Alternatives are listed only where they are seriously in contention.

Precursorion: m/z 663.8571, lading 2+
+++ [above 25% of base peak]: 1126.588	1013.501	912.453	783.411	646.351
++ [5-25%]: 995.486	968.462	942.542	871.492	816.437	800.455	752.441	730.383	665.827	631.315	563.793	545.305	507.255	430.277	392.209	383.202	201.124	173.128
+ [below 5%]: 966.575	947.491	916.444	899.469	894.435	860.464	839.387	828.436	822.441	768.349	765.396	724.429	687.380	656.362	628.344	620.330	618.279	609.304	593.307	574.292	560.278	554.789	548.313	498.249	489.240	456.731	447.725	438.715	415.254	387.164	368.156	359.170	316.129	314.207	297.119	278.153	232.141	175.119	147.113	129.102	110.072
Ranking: {"SLITEHTDAIAR": "99%"}
Mods: none
Molecular formula: C56H95N17O20
Theoretical neutral mass: 1325.6939 Da
Explained intensity: 72%
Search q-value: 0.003
From protein: methylmalonate-semialdehyde dehydrogenase (CoA acylating) (PPAR00522_LOCUS416, A0A7S0UIT6)
Residues: 112-123
Peptide ends: one end was not made by the enzyme
Labelled peaks:
110.07 imm H
173.13 a2
175.12 y1
201.12 b2
314.21 b3
368.16 TEH internal
383.20 y7-H2O 2+
392.21 y7 2+
415.25 b4
430.28 y4
447.73 y8-H2O 2+
456.73 y8 2+
498.25 y9-H2O 2+
507.26 y9 2+
545.31 y5
554.79 y10-H2O 2+
563.79 y10 2+
628.34 y6-H2O
646.35 y6
765.40 y7-H2O
783.41 y7
894.44 y8-H2O
912.45 y8
968.46 b9
995.49 y9-H2O
1013.50 y9
1126.59 y10

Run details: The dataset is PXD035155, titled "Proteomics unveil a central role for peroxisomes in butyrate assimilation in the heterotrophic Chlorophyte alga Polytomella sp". The biological material was derived from Polytomella sp. SAG 198.80. The sample: strain: SAG 198.80; material: cells; medium: HBP medium with butyrate (1 gC/L); time: exponential growth phase. The peptides come from proteins digested with trypsin. Spectra from Q Exactive HF.